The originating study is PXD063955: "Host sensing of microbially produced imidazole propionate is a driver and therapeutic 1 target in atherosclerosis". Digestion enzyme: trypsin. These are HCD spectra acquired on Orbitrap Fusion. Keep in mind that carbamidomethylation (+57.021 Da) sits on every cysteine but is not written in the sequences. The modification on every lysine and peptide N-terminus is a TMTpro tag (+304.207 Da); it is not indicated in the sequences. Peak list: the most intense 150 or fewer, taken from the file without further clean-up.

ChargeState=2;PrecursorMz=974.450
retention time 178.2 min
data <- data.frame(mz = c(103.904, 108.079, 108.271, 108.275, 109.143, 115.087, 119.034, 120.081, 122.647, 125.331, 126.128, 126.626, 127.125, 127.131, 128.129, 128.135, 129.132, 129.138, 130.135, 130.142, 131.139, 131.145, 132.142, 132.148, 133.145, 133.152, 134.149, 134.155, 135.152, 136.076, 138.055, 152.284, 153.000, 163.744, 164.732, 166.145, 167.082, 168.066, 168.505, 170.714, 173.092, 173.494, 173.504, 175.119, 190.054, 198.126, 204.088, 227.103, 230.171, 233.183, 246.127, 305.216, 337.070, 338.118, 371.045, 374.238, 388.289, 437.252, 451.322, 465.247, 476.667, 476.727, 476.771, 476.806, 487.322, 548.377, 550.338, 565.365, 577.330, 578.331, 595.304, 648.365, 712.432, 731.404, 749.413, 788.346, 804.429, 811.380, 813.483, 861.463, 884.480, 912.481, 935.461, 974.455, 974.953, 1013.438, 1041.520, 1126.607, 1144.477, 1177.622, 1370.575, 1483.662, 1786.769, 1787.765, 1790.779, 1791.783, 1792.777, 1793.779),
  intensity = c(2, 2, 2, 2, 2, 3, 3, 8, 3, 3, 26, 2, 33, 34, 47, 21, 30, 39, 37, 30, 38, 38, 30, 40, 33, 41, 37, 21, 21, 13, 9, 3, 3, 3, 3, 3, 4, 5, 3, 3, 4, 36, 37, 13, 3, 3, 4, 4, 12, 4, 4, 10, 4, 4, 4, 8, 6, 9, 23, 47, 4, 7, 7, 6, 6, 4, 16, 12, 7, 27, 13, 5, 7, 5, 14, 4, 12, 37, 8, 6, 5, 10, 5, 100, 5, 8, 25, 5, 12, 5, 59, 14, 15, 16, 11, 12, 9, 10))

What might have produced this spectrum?
#1 CIPEMSDSEFCIR (0.99)

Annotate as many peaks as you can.
175.119 y1, 595.304 y4, 811.380 y6, 1013.438 y8, 1144.477 y9, 1370.575 y11, 1483.662 y12, 465.247 b1, 578.331 b2, 804.429 b4, 935.461 b5, 437.252 a1, 550.338 a2, 974.455 p 2+, 120.081 F immonium, 305.216 tag ion, 126.128 reporter ion, 127.125 reporter ion, 127.131 reporter ion, 128.129 reporter ion, 128.135 reporter ion, 129.132 reporter ion, 129.138 reporter ion, 130.135 reporter ion, 130.142 reporter ion, 131.139 reporter ion, 131.145 reporter ion, 132.142 reporter ion, 132.148 reporter ion, 133.145 reporter ion, 133.152 reporter ion, 134.149 reporter ion, 134.155 reporter ion, 135.152 reporter ion, 974.953 p 2+ isotope

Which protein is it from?
Proteasome assembly chaperone 2 (Psmg2, Q9EST4), residues 168 to 180.